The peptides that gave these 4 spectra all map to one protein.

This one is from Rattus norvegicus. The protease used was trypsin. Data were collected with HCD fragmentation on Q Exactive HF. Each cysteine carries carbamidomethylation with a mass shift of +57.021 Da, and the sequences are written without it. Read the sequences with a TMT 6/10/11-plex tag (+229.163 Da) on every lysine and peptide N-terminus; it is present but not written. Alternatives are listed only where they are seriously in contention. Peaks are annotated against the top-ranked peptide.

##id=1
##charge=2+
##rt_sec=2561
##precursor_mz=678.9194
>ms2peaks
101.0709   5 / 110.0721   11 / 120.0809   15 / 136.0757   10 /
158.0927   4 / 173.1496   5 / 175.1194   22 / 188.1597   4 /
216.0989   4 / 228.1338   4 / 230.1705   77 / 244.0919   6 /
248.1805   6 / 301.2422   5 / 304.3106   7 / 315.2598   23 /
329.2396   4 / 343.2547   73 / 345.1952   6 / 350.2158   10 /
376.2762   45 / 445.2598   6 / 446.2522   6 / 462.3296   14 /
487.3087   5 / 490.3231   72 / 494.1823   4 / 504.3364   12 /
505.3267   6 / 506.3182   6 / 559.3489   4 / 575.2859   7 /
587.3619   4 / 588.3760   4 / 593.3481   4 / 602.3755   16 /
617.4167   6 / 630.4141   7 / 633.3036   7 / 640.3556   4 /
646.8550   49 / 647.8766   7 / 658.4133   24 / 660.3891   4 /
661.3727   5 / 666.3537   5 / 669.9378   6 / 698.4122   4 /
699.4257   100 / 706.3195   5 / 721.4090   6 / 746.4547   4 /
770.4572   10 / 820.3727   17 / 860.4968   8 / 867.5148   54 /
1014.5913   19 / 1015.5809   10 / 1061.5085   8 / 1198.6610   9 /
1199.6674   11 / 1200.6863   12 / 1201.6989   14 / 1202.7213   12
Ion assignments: Imm-F = 120.0809 | cleaved tag = 230.1705 | a1 = 315.2598 | b1 = 343.2547 | y4(2+) = 350.2158 | y1 = 376.2762 | a2 = 462.3296 | y2-H2O = 487.3087 | b2 = 490.3231 | y3 = 602.3755 | a4 = 630.4141 | b4 = 658.4133 | y4 = 699.4257 | y5 = 770.4572 | y6 = 867.5148 | y7 = 1014.5913
Proposed peptide: LFPAPPEK
Confidence: 0.99

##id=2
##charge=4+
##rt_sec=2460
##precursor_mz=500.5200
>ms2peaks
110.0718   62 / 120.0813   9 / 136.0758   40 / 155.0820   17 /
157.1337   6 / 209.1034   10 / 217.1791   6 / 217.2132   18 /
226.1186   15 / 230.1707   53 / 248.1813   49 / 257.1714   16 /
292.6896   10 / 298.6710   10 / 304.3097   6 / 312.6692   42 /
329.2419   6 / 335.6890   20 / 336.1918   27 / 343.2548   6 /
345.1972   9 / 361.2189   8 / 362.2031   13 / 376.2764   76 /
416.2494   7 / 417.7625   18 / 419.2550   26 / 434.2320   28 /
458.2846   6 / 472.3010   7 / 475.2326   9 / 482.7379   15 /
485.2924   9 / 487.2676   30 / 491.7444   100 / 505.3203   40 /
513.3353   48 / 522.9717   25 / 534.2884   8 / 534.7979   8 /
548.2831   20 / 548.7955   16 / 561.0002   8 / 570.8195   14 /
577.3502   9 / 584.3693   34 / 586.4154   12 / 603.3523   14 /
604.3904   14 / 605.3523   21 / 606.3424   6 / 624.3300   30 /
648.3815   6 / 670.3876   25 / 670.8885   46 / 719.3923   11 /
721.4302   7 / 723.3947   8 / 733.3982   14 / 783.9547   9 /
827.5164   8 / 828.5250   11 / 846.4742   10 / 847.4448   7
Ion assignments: Imm-F = 120.0813 | Imm-Y = 136.0758 | cleaved tag = 230.1707 | b1 = 345.1972 | y1 = 376.2764 | y2 = 505.3203 | a3 = 577.3502 | y3 = 604.3904 | b3 = 605.3523 | b4 = 719.3923 | b5 = 847.4448
Proposed peptide: DFINQQADAYVEK
Confidence: 0.99

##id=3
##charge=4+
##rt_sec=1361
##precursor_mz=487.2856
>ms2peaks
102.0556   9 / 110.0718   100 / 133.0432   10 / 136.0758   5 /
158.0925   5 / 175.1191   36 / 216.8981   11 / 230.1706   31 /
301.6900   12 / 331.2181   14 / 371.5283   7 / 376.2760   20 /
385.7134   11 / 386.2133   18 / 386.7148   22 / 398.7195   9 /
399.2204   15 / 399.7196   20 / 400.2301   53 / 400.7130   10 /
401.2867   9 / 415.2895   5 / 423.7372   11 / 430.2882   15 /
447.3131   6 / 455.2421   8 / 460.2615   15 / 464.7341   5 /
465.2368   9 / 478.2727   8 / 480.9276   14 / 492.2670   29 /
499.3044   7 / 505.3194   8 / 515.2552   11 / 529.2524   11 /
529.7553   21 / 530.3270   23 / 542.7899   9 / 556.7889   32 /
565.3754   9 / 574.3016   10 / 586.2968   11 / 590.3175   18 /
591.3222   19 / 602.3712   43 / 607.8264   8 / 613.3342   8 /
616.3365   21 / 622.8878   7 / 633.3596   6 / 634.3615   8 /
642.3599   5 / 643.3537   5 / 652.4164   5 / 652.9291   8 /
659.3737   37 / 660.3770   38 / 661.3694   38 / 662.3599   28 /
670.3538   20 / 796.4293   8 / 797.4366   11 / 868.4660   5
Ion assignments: Imm-E = 102.0556 | cleaved tag = 230.1706 | y3(2+) = 301.6900 | b1 = 331.2181 | y1 = 376.2760 | b2 = 460.2615 | y2 = 505.3194 | y6(2+) = 565.3754 | b3 = 574.3016 | y3 = 602.3712 | b7-NH3(2+) = 607.8264 | b7(2+) = 616.3365 | y7(2+) = 622.8878
Proposed peptide: TENQDGKIPEK
Confidence: 0.99
Probably co-isolated: TVCAHEELLR (3+, m/z 486.26): y1 = 175.1191 | y3 = 401.2867 | b2 = 430.2882 | y4 = 530.3270 | b3 = 590.3175 | y5 = 659.3737 | y6 = 796.4293

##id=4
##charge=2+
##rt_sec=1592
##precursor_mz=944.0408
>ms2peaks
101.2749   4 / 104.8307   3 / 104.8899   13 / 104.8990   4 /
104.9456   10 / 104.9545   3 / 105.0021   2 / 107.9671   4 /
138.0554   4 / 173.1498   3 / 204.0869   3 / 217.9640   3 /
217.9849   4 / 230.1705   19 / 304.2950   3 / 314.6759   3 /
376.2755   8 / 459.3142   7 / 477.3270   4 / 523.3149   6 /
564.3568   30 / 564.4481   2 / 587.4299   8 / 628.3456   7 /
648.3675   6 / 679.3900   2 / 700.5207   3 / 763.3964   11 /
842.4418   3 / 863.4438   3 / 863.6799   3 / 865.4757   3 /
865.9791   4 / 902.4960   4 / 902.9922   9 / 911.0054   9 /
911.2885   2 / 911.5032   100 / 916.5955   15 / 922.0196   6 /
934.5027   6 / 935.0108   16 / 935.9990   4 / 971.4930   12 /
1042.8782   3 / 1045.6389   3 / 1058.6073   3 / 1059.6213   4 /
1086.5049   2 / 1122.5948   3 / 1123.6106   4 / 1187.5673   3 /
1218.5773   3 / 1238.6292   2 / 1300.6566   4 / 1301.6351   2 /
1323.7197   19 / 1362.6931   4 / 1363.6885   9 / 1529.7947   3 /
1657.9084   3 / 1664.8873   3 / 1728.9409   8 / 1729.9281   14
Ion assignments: cleaved tag = 230.1705 | y1 = 376.2755 | y2-H2O = 459.3142 | y2 = 477.3270 | b5(2+) = 523.3149 | y3 = 564.3568 | b1 = 587.4299 | y4 = 679.3900 | b2 = 700.5207 | y5 = 842.4418 | b4 = 916.5955 | y6 = 971.4930 | b5 = 1045.6389 | y7 = 1086.5049 | y8 = 1187.5673 | y9 = 1300.6566 | b7 = 1323.7197
Proposed peptide: KLTDEYDSTK
Confidence: 0.99

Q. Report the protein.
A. Secretogranin-3 (Scg3, P47868).

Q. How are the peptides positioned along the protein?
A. KLTDEYDSTK (118-127), TENQDGKIPEK (222-232), LFPAPPEK (357-364), DFINQQADAYVEK (441-453).

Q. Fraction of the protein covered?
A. In residues: 42 of 471, or 9%.